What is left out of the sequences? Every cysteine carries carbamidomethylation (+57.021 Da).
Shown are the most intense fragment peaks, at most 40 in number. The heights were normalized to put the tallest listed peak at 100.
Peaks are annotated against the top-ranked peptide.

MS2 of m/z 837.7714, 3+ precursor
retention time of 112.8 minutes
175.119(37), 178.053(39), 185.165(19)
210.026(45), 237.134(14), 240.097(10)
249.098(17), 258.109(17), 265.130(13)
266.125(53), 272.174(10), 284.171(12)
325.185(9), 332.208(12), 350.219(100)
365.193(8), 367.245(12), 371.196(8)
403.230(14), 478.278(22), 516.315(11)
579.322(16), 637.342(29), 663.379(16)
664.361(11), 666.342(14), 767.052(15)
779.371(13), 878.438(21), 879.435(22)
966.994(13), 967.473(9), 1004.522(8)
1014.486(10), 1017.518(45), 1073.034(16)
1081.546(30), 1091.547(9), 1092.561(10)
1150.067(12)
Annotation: y1 +R (175.119) | y4 +VLE (516.315) | y18++ (966.994) | y19++ +T (1017.518) | y20++ +Q (1081.546) | y21++ +H (1150.067) | y21+++ (767.052) | b3 +IVH (350.219) | b4 +Q (478.278) | b5 +T (579.322) | y20-NH3++ (1073.034) | b3-H2O (332.208) | b9-NH3 (878.438) | a2 (185.165) | int. VH (237.134) | int. HQ (266.125) | int. VHQ (365.193) | b9-NH3 isotope (879.435)
Candidate: IVHQTSTGASNEALMRELGVLER - 0.90
Mods: none | Precursor error: +0.5 ppm | Intensity explained: 58% | Bonds covered: 6 of 22 | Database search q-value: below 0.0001 | Source protein: Uncharacterized protein (LtaPh_0200400, A0A640K8F8) | Location: 111-133 | Neutral mass: 2510.292 Da | Order not shown by the fragments: I1-V2, S6-G19, V20-E22

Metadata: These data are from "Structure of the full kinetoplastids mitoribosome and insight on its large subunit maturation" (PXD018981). The study's record names Leishmania tarentolae and Trypanosoma cruzi cruzi. The digest was prepared with trypsin. Recorded with HCD fragmentation (instrument: Q Exactive).